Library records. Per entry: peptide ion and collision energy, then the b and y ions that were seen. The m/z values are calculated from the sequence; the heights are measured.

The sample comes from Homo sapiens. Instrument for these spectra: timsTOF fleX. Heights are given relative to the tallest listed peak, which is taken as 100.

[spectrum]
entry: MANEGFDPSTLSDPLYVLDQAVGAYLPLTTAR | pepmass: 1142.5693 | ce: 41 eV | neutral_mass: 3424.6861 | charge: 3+
n	m/z	Abund [%]	assignment
1	926.00	52	y17^2
2	934.54	94	y8
3	949.37	15	b9
4	1005.57	100	y9
5	1031.07	46	y19^2
6	1050.42	40	b10
7	1062.59	48	y10
8	1161.66	97	y11
9	1163.50	48	b11
10	1188.64	67	y22^2
11	1232.70	16	y12
12	1250.54	31	b12

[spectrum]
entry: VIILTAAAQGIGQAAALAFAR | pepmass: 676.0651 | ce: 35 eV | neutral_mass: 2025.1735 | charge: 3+
n	m/z	Abund [%]	assignment
1	708.39	18	y15^2
2	794.43	22	y17^2
3	881.55	4	b9
4	918.52	27	y9
5	938.57	23	b10
6	975.54	100	y10
7	1051.65	8	b11
8	1088.62	16	y11
9	1145.64	18	y12

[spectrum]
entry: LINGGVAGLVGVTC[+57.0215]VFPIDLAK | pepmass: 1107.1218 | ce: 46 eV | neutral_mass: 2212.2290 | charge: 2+
n	m/z	Abund [%]	assignment
1	795.47	52	b9
2	894.54	81	b10
3	951.56	35	b11
4	1050.63	100	b12
5	1062.57	77	y9

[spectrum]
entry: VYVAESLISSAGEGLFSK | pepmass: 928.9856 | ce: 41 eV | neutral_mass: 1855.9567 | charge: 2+
n	m/z	Abund [%]	assignment
1	808.42	40	y8
2	875.49	14	b8
3	895.45	71	y9
4	962.52	54	b9
5	982.48	100	y10
6	1049.55	33	b10
7	1095.57	82	y11
8	1208.65	78	y12

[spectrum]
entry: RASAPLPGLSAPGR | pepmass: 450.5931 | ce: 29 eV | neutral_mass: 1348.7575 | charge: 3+
n	m/z	Abund [%]	assignment
1	588.33	100	b13^2
2	596.35	18	b6
3	597.34	51	y13^2
4	750.43	81	b8
5	863.51	18	b9

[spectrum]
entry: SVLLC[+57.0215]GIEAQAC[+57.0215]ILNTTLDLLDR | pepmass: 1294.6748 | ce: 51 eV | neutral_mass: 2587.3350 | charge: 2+
n	m/z	Abund [%]	assignment
1	743.41	65	b7
2	845.47	100	y7
3	872.45	80	b8
4	943.49	25	b9
5	946.52	35	y8
6	1060.56	75	y9
7	1071.55	62	b10
8	1142.59	62	b11
9	1173.65	62	y10
10	1286.73	55	y11
11	1302.62	65	b12

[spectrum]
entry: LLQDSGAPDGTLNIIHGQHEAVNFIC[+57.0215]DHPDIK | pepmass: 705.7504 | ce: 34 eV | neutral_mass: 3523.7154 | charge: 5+
n	m/z	Abund [%]	assignment
1	779.37	88	y13^2
2	884.39	57	y7
3	897.43	45	b9
4	940.44	82	y16^2
5	954.45	51	b10
6	997.48	14	y8
7	1008.97	60	y17^2
8	1065.51	100	y18^2
9	1122.05	100	y19^2
10	1168.58	13	b12